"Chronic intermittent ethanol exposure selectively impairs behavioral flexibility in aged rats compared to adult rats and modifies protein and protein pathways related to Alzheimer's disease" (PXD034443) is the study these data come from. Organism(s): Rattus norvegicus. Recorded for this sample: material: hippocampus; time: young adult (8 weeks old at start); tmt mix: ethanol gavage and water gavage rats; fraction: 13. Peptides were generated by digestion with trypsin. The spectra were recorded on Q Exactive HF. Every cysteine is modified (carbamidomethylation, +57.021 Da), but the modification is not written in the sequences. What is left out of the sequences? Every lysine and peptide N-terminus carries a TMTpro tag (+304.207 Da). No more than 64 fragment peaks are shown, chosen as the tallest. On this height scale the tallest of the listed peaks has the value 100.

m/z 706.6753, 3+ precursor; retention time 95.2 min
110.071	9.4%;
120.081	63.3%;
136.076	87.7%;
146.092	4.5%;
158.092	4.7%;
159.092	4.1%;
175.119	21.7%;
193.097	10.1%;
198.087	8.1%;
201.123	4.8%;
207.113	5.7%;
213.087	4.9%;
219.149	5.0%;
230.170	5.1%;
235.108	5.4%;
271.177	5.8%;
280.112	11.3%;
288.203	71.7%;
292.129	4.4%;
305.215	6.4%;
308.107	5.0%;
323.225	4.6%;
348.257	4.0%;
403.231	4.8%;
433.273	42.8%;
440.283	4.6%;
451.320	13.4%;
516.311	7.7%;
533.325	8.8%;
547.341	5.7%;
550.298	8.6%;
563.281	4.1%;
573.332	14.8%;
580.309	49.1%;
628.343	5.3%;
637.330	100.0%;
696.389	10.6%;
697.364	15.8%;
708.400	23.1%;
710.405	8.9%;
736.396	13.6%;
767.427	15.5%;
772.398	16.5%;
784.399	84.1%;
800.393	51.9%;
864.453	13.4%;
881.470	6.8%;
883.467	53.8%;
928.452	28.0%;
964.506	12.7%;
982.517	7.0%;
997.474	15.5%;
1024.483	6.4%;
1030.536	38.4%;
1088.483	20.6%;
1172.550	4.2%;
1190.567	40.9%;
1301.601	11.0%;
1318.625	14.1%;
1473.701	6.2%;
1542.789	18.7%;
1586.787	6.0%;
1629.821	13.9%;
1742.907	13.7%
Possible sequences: {"QM[+15.9949]GYQCFVSFFDLR": "99%"}
Modified residues: oxidation on M2
Theoretical neutral mass: 2117.0035 Da
Precursor mass error: +0.3 ppm
Matched intensity: 78%
Backbone bonds with an ion: 13 of 13
Protein match: Eukaryotic translation initiation factor 3 subunit I (Eif3i, B0BNA7)
Organism: Rattus norvegicus
Observed mass: 2117.004 Da
Order not fixed by the main ion series: none
Peak identities: 120.081 is F immonium, 136.076 is Y immonium, 158.092 is y(1)-NH3, 175.119 is y(1), 207.113 is int(SF-CO), 235.108 is int(SF), 271.177 is y(2)-NH3, 280.112 is int(CF-CO), 288.203 is y(2), 292.129 is int(YQ), 305.215 is intact tag, 308.107 is int(CF), 403.231 is y(3), 433.273 is b(1), 516.311 is b(2)-CH4SO, 550.298 is y(4), 563.281 is b(2)-NH3, 573.332 is b(3)-CH4SO, 580.309 is b(2), 637.330 is b(3), 697.364 is y(5), 736.396 is b(4)-CH4SO, 772.398 is a(4), 784.399 is y(6), 800.393 is b(4), 864.453 is b(5)-CH4SO, 883.467 is y(7), 928.452 is b(5), 1024.483 is b(6)-CH4SO, 1030.536 is y(8), 1088.483 is b(6), 1172.550 is y(9)-H2O, 1190.567 is y(9), 1301.601 is y(10)-NH3, 1318.625 is y(10)